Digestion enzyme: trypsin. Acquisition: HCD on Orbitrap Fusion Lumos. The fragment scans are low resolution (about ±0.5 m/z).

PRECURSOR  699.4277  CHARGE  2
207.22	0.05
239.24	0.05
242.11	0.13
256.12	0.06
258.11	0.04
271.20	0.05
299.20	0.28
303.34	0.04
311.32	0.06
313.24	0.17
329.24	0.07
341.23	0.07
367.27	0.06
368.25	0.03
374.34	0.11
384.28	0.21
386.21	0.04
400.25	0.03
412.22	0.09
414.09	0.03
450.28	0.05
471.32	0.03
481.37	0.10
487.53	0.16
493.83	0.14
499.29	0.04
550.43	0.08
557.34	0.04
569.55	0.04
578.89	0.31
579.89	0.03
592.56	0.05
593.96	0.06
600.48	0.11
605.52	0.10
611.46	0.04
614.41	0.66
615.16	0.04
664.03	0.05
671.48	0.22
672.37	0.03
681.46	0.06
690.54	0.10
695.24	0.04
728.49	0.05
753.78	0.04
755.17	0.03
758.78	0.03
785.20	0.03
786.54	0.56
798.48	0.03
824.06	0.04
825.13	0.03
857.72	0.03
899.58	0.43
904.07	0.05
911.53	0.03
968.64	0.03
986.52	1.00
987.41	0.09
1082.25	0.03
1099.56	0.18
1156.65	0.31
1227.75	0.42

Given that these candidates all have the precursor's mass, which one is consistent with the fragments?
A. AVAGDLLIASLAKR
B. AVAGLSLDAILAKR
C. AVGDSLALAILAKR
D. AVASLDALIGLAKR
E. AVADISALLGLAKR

Choice B (AVAGLSLDAILAKR). Matched b and y fragment ions: 17 for A, 23 for B, 11 for C, 13 for D and 12 for E.

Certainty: 0.99
Identified fragments:
| m/z | ion |
|---|---|
| 242.11 | b3 |
| 271.20 | a4 |
| 299.20 | b4 |
| 303.34 | y2 |
| 374.34 | y3 |
| 384.28 | a5 |
| 412.22 | b5 |
| 450.28 | y8^2 |
| 471.32 | a6 |
| 481.37 | b6-H2O |
| 487.53 | y4 |
| 493.83 | y9^2 |
| 499.29 | b6 |
| 550.43 | y10^2 |
| 578.89 | y11^2 |
| 600.48 | y5 |
| 605.52 | y12-H2O^2 |
| 614.41 | y12^2 |
| 664.03 | y13^2 |
| 671.48 | y6 |
| 672.37 | y6 M+1 |
| 690.54 | precursor-H2O^2 |
| 786.54 | y7 |
| 798.48 | b9 |
| 899.58 | y8 |
| 911.53 | b10 |
| 968.64 | y9-H2O |
| 986.52 | y9 |
| 987.41 | y9 M+1 |
| 1099.56 | y10 |
| 1156.65 | y11 |
| 1227.75 | y12 |